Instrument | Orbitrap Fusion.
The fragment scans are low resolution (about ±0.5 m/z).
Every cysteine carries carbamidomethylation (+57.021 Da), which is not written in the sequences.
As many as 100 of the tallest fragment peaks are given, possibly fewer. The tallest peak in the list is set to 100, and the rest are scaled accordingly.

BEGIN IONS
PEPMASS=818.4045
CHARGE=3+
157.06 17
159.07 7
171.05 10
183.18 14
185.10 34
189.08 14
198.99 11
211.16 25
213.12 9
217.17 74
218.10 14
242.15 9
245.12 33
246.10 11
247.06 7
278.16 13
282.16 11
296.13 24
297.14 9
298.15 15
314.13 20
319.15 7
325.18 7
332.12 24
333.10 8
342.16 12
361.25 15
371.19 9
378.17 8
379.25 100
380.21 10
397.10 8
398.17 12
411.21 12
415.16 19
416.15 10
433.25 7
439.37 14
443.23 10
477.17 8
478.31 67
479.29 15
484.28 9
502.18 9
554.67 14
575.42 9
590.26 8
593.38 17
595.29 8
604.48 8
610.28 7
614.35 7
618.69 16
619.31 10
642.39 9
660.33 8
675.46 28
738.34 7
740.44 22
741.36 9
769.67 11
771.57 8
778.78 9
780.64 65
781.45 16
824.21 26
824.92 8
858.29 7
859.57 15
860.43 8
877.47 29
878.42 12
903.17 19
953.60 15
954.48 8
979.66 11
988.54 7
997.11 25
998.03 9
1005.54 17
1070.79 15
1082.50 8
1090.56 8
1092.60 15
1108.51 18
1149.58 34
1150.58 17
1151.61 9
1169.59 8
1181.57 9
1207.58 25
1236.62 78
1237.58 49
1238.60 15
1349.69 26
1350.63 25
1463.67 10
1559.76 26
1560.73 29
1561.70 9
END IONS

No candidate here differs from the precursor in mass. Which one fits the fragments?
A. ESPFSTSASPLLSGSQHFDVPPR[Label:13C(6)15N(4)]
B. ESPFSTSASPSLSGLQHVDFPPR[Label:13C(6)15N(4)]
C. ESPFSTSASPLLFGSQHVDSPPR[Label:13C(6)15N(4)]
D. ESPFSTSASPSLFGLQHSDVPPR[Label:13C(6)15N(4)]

Answer: A
Counting the matched b and y ions gives 29 for A, 18 for B, 17 for C and 17 for D.

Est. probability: 99%
Annotation: y1+ (185.10), y2+ (282.16), y3+ (379.25), y4+ (478.31), y5+ (593.38), y6+ (740.44), y7+ (877.47), y7++ (439.37), y8+ (1005.54), y9+ (1092.60), y10+ (1149.58), y11+ (1236.62), y11++ (618.69), y12+ (1349.69), y12++ (675.46), y14++ (780.64), y15++ (824.21), y16++ (859.57), y17++ (903.17), y18++ (953.60), y19++ (997.11), y20++ (1070.79), b2+ (217.17), b3+ (314.13), b6++ (325.18), y3-H2O+ (361.25), b3-H2O+ (296.13), b4-H2O+ (443.23), b19-H2O++ (979.66), a2+ (189.08), a4+ (433.25), y10++ or y5-H2O+ (575.42), y14+ or b16-NH3+ (1559.76), y3+ 13C (380.21), y4+ 13C (479.29), y6+ 13C (741.36), y7+ 13C (878.42), y10+ 13C (1150.58), y11+ 13C (1237.58), y12+ 13C (1350.63)